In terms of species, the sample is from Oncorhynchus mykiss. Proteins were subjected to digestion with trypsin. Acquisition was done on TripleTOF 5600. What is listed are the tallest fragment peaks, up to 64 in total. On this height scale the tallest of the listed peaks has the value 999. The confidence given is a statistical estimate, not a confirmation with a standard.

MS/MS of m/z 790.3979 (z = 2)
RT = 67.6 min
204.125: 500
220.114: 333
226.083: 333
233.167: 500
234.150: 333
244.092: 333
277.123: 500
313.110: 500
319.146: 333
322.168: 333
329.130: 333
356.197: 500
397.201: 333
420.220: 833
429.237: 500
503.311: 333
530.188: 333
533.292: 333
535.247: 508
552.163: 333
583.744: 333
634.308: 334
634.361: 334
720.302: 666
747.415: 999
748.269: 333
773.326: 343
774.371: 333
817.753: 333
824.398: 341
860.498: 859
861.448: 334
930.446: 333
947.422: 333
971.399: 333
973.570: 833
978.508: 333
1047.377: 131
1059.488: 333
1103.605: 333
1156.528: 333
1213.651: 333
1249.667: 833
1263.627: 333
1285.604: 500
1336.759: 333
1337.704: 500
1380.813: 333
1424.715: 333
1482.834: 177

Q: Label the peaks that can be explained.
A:
860.498 → y8
420.220 → y4
973.570 → y9
1249.667 → y11
535.247 → y5
313.110 → b3-H2O
429.237 → IVDT internal
634.308 → y6
226.083 → b2-H2O
244.092 → b2

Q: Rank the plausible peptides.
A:
1. NESFEIIIVDTSGR | high

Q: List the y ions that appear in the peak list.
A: y4, y5, y6, y8, y9 and y11.

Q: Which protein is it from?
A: Signal recognition particle 54 kDa protein (srp54, A0A060W6P8), residues 181 to 194; the same sequence is also encoded elsewhere (other genes: 2).

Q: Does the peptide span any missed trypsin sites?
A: None present.